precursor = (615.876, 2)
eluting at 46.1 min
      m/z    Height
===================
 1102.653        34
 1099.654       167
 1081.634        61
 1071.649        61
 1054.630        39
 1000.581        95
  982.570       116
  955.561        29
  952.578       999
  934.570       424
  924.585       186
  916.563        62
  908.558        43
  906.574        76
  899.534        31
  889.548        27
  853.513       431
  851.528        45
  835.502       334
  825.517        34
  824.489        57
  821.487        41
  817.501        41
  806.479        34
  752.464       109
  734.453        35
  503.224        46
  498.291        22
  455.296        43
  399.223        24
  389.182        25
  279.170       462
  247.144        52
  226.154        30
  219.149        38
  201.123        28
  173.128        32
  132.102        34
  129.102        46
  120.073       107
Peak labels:
132.102 → y1 +L
279.170 → y2 +F
1102.653 → y10
226.154 → b2 +KP
455.296 → b4 +KT
752.464 → b7 +PSL
853.513 → b8 +T
952.578 → b9 +V
1099.654 → b10 +F
734.453 → b7-H2O
835.502 → b8-H2O
934.570 → b9-H2O
1081.634 → b10-H2O
825.517 → a8
924.585 → a9
1071.649 → a10
173.128 → internal-SL-CO
201.123 → internal-SL
219.149 → internal-VF-CO
247.144 → internal-VF
399.223 → internal-TPSL
498.291 → internal-PSLTV
Putative peptide: KPKTPSLTVFL
Estimated confidence: 99%
Modified residues: none
Molecular formula: C59H99N13O15
Calculated monoisotopic mass: 1229.7384 Da
Explained intensity: 79%
Bonds covered: 7 of 10
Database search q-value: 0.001
Source protein: DNA-directed RNA polymerase II subunit RPB1 (POLR2A, P24928)
Location: 1133-1143
Order not shown by the fragments: K3-T4, P5-L7

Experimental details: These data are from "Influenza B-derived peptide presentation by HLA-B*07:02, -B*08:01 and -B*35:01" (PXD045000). Derived from Homo sapiens. Cryomilled cell lysis, HLA-I immunoaffinity purification with W6/32, acid elution, RP-HPLC fractionation pooled into 9 pools, iRT peptides spiked; DDA LC-MS/MS on Q Exactive Plus. Recorded for this sample: strain: C1R.B*07:02; material: B-lymphoblastoid cells; genotype: transfected with HLA-B*07:02; treatment: uninfected; extract: HLA class I peptides immunopurified with W6/32 antibody; fraction: pool 1. The spectra come from peptides that were not subjected to protease digestion.